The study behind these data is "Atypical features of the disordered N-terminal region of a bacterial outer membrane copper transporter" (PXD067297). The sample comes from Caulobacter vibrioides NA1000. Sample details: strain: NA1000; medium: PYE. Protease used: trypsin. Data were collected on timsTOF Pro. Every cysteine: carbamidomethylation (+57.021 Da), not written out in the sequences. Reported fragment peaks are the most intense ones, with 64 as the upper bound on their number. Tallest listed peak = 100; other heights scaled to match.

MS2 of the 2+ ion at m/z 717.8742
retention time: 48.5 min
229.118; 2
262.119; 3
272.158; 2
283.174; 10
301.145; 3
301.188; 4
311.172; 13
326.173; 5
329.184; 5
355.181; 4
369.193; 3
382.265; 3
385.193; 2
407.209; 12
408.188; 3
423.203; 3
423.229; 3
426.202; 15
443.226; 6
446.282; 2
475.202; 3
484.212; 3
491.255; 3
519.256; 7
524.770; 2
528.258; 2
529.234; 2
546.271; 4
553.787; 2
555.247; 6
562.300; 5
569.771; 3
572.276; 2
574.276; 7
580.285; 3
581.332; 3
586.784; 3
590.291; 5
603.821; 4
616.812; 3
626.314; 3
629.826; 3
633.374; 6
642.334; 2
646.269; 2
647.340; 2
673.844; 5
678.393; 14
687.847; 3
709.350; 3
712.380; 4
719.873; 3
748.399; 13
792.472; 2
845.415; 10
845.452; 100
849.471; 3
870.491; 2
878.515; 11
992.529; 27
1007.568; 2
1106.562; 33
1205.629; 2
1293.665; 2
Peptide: AASVNFPDLLMTR
Assignment confidence: 0.99
Modified residues: none
Elemental formula: C63H103N17O19S
Precursor error: +0.1 ppm
Matched intensity: 62%
Bonds covered: 7 of 12
Source protein: Quinone oxidoreductase (CCNA_00809, A0A0H3C6C3)
Position in protein: 43-55
Precursor neutral mass: 1433.734 Da
Order taken from the database: A1-S3, M11-R13
Ion assignments:
229.118; 2 int DL
262.119; 3 int NF
272.158; 2 ?
283.174; 10 ?
301.145; 3 ?
301.188; 4 a4
311.172; 13 b4-H2O
326.173; 5 ?
329.184; 5 b4
355.181; 4 ?
369.193; 3 ?
382.265; 3 ?
385.193; 2 ?
407.209; 12 y3
408.188; 3 ?
423.203; 3 ?
423.229; 3 y7 2+
426.202; 15 b5-NH3
443.226; 6 b5
446.282; 2 ?
475.202; 3 ?
484.212; 3 ?
491.255; 3 ?
519.256; 7 ?
524.770; 2 ?
528.258; 2 ?
529.234; 2 ?
546.271; 4 ?
553.787; 2 y9 2+
555.247; 6 ?
562.300; 5 a6
569.771; 3 ?
572.276; 2 b6-H2O
574.276; 7 ?
580.285; 3 ?
581.332; 3 ?
586.784; 3 ?
590.291; 5 b6
603.821; 4 ?
616.812; 3 ?
626.314; 3 ?
629.826; 3 ?
633.374; 6 y5
642.334; 2 ?
646.269; 2 ?
647.340; 2 ?
673.844; 5 y12-NH3 2+
678.393; 14 ?
687.847; 3 ?
709.350; 3 p-NH3 2+
712.380; 4 ?
719.873; 3 ?
748.399; 13 y6
792.472; 2 ?
845.415; 10 ?
845.452; 100 y7
849.471; 3 ?
870.491; 2 ?
878.515; 11 ?
992.529; 27 y8
1007.568; 2 ?
1106.562; 33 y9
1205.629; 2 y10
1293.665; 2 ?